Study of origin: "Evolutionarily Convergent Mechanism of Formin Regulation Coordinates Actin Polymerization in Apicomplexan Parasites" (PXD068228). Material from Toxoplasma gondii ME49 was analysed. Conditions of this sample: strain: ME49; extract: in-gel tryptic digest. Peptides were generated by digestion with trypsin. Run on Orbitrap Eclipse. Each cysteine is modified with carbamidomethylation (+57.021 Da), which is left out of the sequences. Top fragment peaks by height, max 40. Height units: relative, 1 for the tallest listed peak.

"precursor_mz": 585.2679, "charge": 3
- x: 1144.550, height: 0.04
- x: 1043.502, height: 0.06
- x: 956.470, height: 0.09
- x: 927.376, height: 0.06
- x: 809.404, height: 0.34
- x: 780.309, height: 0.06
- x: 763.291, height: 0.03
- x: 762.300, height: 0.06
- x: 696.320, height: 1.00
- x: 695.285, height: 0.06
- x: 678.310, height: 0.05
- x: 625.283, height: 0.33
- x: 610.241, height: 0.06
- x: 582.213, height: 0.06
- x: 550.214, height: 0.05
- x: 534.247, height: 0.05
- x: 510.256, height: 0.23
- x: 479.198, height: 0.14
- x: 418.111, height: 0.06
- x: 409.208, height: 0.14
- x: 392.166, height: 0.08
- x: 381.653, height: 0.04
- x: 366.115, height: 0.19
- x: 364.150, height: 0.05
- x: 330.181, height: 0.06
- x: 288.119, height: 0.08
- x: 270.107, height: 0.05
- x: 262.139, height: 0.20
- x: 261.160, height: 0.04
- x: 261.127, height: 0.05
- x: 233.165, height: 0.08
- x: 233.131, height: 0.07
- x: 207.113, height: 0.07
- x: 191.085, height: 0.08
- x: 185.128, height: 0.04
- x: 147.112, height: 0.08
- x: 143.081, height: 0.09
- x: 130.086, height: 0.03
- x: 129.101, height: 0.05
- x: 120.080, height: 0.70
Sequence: SMM[Oxidation]IMTSFIADTFDK, moderate; else SM[Oxidation]MIMTSFIADTFDK, very low
The doubt is over which residue is modified.
Precursor neutral mass: 1752.782 Da
Ions assigned (top candidate): 147.112 y1 | 262.139 y2 | 409.208 y3 | 510.256 y4 | 625.283 y5 | 696.320 y6 | 809.404 y7 | 956.470 y8 | 1043.502 y9 | 1144.550 y10 | 366.115 b3 | 479.198 b4 | 610.241 b5 | 129.101 y1-H2O | 130.086 y1-NH3 | 678.310 y6-H2O | 780.309 b7-H2O | 927.376 b8-H2O | 191.085 a2 | 185.128 internal IA | 233.131 internal M[Oxidation]I-CO | 233.165 internal FI-CO | 261.127 internal M[Oxidation]I | 261.160 internal FI | 270.107 internal ADT-H2O | 288.119 internal ADT | 364.150 internal DTF | 392.166 internal MM[Oxidation]I | 120.080 imm(F)